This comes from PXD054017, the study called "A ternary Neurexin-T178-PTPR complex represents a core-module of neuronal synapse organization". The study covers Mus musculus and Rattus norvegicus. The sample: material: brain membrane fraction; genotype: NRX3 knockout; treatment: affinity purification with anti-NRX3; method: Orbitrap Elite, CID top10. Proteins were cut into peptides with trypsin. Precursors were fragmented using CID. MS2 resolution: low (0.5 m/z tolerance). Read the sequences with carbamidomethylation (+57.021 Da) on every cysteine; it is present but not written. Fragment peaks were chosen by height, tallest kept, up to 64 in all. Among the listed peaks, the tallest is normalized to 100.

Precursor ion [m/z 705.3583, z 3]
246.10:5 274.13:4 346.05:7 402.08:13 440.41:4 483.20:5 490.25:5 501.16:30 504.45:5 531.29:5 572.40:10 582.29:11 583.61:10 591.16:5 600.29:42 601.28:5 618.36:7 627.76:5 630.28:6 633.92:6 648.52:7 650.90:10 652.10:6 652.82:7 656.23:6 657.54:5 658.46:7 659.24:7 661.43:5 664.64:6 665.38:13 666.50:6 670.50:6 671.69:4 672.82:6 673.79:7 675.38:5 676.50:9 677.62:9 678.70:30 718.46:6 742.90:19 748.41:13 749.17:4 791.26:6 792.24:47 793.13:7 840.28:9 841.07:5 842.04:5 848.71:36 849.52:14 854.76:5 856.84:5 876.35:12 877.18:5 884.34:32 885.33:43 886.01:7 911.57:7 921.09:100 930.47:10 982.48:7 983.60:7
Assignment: CIAGEVAIVRDPDAGEGTKR (confidence 0.90)
Modified residues: only the fixed ones; Formula: C87H148N28O31S; Monoisotopic mass: 2113.0586 Da; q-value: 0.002; Precursor neutral mass: 2113.053 Da; Residues the ladder does not order: C1-I2, A7-I8, V9-D11, P12-D13, A14-R20
Peak labels:
246.10 a_2+
274.13 b_2+
402.08 b_4+
531.29 b_5+
572.40 y_5-H2O+
650.90 y_12++
718.46 y_7+
742.90 y_14++
792.24 y_15++
885.33 y_17++
921.09 y_18++
930.47 y_9+